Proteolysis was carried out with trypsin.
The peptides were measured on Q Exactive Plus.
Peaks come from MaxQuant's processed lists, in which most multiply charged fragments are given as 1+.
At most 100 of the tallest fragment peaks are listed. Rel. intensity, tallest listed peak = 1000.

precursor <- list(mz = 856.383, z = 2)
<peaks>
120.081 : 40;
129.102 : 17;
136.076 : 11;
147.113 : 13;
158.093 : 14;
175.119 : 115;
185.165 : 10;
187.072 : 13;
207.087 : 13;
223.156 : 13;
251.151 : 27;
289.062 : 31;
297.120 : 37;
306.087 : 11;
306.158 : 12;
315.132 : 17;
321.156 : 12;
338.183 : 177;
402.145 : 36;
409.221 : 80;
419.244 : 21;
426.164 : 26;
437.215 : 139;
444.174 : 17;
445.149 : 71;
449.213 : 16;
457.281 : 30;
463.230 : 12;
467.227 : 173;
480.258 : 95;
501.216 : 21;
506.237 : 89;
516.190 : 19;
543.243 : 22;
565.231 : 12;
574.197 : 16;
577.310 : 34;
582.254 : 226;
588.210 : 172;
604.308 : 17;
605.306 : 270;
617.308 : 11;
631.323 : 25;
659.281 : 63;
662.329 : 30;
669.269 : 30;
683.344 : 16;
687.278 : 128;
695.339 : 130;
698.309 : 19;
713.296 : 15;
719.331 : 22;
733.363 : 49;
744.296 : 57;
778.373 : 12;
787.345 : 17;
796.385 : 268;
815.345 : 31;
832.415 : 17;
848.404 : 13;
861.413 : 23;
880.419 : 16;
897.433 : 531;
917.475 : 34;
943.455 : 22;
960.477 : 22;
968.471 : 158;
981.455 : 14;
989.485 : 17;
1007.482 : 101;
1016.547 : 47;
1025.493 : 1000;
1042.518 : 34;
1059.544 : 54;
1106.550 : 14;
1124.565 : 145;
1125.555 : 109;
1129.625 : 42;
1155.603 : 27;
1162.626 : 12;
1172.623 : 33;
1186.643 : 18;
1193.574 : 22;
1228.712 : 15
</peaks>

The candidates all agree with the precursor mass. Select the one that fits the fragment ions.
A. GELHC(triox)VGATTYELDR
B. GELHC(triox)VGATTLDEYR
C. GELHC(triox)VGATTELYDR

Choose B, GELHC(triox)VGATTLDEYR.

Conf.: fairly high, 90%
Marked peaks:
136.076,imm Y
158.093,y1-17
175.119,y1
187.072,b2
223.156,internal LH-28
251.151,internal LH
289.062,internal HC(triox)
321.156,y2-17
338.183,y2
402.145,internal LHC(triox)
409.221,a4
437.215,b4
445.149,internal HC(triox)VG
449.213,y3-18
467.227,y3
501.216,internal LHC(triox)V
565.231,y4-17
582.254,y4
588.210,b5
659.281,a6
669.269,b6-18
687.278,b6
695.339,y5
744.296,b7
778.373,y6-18
787.345,a8
796.385,y6
815.345,b8
897.433,y7
968.471,y8
1007.482,y9-18
1025.493,y9
1106.550,y10-18
1124.565,y10